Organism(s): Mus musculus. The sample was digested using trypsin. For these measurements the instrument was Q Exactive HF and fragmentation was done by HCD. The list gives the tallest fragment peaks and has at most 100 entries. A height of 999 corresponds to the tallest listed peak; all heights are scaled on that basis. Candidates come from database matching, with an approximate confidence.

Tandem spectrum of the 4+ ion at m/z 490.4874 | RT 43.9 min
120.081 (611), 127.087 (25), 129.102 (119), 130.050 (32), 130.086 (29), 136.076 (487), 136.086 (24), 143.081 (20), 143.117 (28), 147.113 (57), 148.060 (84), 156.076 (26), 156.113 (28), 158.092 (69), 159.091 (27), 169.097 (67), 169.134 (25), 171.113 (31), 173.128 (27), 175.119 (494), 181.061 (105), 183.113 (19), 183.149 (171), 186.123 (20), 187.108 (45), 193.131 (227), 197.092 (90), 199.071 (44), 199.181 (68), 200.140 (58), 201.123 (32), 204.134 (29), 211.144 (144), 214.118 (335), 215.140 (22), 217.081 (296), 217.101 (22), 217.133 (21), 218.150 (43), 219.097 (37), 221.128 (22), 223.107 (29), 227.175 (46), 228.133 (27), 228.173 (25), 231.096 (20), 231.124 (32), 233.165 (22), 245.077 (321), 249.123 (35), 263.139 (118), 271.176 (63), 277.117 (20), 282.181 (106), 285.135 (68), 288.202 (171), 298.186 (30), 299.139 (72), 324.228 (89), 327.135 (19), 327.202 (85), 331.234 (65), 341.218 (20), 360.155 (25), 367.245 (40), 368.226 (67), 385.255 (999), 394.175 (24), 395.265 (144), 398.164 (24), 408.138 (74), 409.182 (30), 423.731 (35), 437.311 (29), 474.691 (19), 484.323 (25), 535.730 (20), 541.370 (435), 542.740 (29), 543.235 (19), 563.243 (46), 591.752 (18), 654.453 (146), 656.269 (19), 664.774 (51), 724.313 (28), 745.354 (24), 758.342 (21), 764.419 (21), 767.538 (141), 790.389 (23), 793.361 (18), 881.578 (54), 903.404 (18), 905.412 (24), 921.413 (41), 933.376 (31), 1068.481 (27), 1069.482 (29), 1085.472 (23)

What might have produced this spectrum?
DEYYDKHFTEFVPLR (prob. 0.99)

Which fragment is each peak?
120.08  Imm-F
136.08  Imm-Y
158.09  y1-NH3
175.12  y1
183.15  int. PL-CO
193.13  y3²⁺
211.14  int. PL
217.08  a2
221.13  int. FT-CO
231.10  int. TE
245.08  b2
249.12  int. FT
271.18  y2-NH3
277.12  int. EF
285.14  int. HF
288.20  y2
299.14  int. YY-CO
327.14  int. YY
367.25  y3-H2O
368.23  y3-NH3
385.26  y3
408.14  b3
484.32  y4
664.77  b10²⁺
933.38  b7-H2O

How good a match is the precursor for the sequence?
Since the calculated m/z is 490.4875, the error works out to -0.3 ppm.

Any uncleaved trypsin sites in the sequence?
1 (after K6).

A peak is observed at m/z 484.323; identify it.
m/z 484.323 represents y4, namely the last 4 residues (VPLR), charge 1+.

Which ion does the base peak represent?
Ion y3 is the peak at m/z 385.255: the last 3 residues (PLR), charge 1+.